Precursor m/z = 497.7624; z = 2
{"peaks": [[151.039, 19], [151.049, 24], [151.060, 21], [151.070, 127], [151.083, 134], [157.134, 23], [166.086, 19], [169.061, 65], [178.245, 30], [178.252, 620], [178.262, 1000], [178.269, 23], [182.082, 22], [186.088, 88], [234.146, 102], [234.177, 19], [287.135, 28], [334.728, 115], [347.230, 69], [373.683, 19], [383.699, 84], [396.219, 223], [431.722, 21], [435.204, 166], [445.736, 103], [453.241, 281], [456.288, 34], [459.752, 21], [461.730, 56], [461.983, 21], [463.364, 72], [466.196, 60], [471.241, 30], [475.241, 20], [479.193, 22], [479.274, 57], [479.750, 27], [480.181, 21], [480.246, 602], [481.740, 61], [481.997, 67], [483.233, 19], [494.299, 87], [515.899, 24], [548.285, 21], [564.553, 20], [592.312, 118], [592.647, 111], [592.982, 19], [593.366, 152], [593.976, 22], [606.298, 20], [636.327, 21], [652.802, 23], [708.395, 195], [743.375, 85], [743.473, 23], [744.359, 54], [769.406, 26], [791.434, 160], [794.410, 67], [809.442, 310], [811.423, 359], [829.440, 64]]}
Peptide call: ANTDVFLSK (very high)
Modifications: none
Monoisotopic mass: 993.5131 Da
Explained intensity: 29%
Bonds covered: 6 of 8
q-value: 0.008
Protein match: Peroxiredoxin-like 2A (PRXL2A, Q9BRX8)
Location: 32-40
Protein's organism: Homo sapiens
Precursor neutral mass: 993.510 Da
Stretches of unproven order: A1-N2, S8-K9
Assigned peaks:
169.061 b2-NH3
186.088 b2
234.146 y2
287.135 b3
347.230 y3
396.219 y7-H2O^2
453.241 y8-H2O^2
494.299 y4
593.366 y5
708.395 y6
743.375 b7-H2O
744.359 b7-NH3
791.434 y7-H2O
809.442 y7

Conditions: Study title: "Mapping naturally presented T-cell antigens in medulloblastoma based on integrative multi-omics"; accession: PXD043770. Species: Homo sapiens. Sample conditions: material: brain tumor tissue; clinical group: medulloblastoma; extract: HLA class I immunoprecipitation (W6/32). The peptides were not produced by a protease digestion step. Instrument: Orbitrap Fusion Lumos (fragmentation by CID).